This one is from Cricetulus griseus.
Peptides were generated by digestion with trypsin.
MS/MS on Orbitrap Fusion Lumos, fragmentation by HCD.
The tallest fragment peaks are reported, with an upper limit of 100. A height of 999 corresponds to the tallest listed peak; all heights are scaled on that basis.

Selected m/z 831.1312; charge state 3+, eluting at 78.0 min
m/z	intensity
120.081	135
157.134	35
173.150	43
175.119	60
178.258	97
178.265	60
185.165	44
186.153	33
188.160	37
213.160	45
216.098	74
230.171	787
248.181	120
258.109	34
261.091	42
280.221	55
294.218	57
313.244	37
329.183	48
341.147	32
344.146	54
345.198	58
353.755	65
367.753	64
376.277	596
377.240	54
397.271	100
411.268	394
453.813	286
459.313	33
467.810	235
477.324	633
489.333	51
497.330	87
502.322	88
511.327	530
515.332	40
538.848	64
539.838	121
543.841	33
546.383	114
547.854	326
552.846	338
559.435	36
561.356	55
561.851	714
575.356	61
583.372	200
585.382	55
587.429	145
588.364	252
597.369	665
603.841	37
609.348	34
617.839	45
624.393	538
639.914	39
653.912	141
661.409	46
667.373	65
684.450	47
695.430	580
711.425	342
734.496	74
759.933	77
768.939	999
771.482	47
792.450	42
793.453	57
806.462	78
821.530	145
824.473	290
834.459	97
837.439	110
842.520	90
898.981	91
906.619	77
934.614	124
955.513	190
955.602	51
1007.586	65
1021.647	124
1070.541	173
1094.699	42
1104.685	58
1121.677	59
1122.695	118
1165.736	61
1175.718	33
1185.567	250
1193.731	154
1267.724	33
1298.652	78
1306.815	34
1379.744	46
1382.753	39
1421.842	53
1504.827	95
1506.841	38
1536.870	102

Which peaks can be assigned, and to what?
120.081 imm. F | 230.171 whole tag | 261.091 int(ME) | 294.218 b1(2+) | 344.146 int(IDD) | 367.753 b2(2+) | 376.277 y1 | 411.268 b3(2+) | 459.313 y2-18 | 467.810 b4(2+) | 477.324 y2 | 502.322 b5-18(2+) | 511.327 b5(2+) | 552.846 b6-18(2+) | 559.435 a1 | 561.851 b6(2+) | 587.429 b1 | 588.364 b7-18(2+) | 597.369 b7(2+) | 624.393 y3 | 653.912 b8(2+) | 695.430 y4 | 711.425 b9(2+) | 734.496 b2 | 759.933 b10-18(2+) | 768.939 b10(2+) | 806.462 y5-18 | 821.530 b3 | 824.473 y5 | 834.459 b11(2+) | 898.981 b12(2+) | 906.619 a4 | 934.614 b4 | 955.513 y6 | 1021.647 b5 | 1070.541 y7 | 1094.699 a6 | 1104.685 b6-18 | 1122.695 b6 | 1165.736 a7 | 1175.718 b7-18 | 1185.567 y8 | 1193.731 b7 | 1298.652 y9 | 1306.815 b8 | 1421.842 b9 | 1536.870 b10

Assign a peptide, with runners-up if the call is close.
(tmt)-K(tmt)FSISTAIDDMEAFTK(tmt)
Estimated confidence: very high

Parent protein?
Deoxynucleoside triphosphate triphosphohydrolase SAMHD1 (I79_002615, G3GXW9), residues 447 to 462 (other genes whose proteins hold it: 2).